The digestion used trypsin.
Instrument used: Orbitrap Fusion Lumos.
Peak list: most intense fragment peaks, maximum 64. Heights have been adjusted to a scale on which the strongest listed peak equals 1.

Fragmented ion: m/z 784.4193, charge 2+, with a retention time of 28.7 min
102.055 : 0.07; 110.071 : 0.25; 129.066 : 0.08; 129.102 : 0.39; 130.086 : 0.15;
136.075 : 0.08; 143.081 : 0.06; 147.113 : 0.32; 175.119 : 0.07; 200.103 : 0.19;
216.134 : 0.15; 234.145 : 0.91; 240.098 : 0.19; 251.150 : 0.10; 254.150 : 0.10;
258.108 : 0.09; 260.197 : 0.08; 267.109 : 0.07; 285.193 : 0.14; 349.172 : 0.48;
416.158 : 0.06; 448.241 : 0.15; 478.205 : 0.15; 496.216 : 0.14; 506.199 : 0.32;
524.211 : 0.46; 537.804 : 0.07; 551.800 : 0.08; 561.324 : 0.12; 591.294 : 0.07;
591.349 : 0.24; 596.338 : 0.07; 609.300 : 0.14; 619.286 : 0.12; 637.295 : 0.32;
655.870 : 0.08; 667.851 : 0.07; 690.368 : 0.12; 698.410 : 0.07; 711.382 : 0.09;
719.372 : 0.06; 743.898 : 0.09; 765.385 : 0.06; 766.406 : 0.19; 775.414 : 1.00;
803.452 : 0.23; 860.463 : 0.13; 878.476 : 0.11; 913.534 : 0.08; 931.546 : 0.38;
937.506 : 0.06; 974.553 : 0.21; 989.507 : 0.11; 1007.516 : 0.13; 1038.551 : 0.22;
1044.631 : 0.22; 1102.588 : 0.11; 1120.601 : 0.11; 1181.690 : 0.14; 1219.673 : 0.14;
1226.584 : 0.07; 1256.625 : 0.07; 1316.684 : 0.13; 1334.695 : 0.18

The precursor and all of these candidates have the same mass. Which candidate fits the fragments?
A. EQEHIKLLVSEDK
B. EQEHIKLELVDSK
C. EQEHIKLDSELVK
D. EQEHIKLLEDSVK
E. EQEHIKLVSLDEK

Answer B: EQEHIKLELVDSK.

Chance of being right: 99%
What each peak is:
y1 147.11
y2 234.15
y3 349.17
y4 448.24
y5 561.32
y6 690.37
y7 803.45
y8 931.55
y9 1044.63
y10 1181.69
y10++ 591.35
y11++ 655.87
b2 258.11
b4 524.21
b5 637.30
b6 765.39
b7 878.48
b8 1007.52
b9 1120.60
b10 1219.67
b11 1334.70
b11++ 667.85
y1-H2O 129.10
y1-NH3 130.09
y2-H2O 216.13
y8-H2O 913.53
y12-NH3++ 711.38
b2-H2O 240.10
b4-H2O 506.20
b5-H2O 619.29
b7-H2O 860.46
b8-H2O 989.51
b9-H2O 1102.59
b9-H2O++ 551.80
b11-H2O 1316.68
a1 102.06
a4 496.22
a5 609.30
precursor-H2O++ 775.41
internal HI 251.15
internal EH 267.11
H immonium 110.07